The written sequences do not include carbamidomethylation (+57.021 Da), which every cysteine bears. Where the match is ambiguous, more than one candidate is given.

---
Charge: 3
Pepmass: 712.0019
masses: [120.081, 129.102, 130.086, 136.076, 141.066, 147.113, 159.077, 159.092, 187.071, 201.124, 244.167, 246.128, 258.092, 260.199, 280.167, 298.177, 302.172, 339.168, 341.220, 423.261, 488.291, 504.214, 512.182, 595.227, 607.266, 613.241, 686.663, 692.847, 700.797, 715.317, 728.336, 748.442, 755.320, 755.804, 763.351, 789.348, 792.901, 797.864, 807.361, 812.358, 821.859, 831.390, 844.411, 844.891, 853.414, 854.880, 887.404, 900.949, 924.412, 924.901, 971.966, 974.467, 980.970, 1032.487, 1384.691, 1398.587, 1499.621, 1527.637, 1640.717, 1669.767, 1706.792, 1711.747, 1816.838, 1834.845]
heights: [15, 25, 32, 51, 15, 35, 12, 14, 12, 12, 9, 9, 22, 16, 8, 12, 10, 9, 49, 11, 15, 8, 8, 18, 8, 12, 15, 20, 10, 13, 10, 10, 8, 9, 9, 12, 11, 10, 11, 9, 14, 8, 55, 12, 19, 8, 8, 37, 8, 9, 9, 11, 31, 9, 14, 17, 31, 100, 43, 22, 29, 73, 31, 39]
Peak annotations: y1-H2O 129.102, y1-NH3 130.086, Y immonium 136.076, y1 147.113, a2 159.077, b2 187.071, internal-SL 201.124, y2 260.199, internal-SLT 302.172, y3 423.261, y14-H2O++ 844.411, y14-NH3++ 844.891, y14++ 853.414, y16++ 974.467, b12 1398.587, a13 1499.621, b13 1527.637, b14 1640.717, b15 1711.747, y15-H2O 1816.838, y15 1834.845
Peptide call: ADLEMQIESLTEELAYLK, carrying a calcium ion in place of two protons (+37.947 Da) at an undetermined site
Assignment confidence: 90%
Source protein: Keratin, type I cytoskeletal 10 (KRT10, P13645); Location: 267-284; Taxon: Homo sapiens

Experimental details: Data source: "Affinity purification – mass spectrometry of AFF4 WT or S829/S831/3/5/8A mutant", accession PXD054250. Sample organism: Homo sapiens. Experimental condition: strain: HEK293T; material: cells; treatment: insulin; dose: 100 nM; time: 30 min; extract: anti-FLAG immunoprecipitation. For digestion, trypsin was used. The spectra were recorded on Orbitrap Fusion Lumos. The peak lists were processed by MaxQuant, which moves fragments of known charge to their 1+ m/z.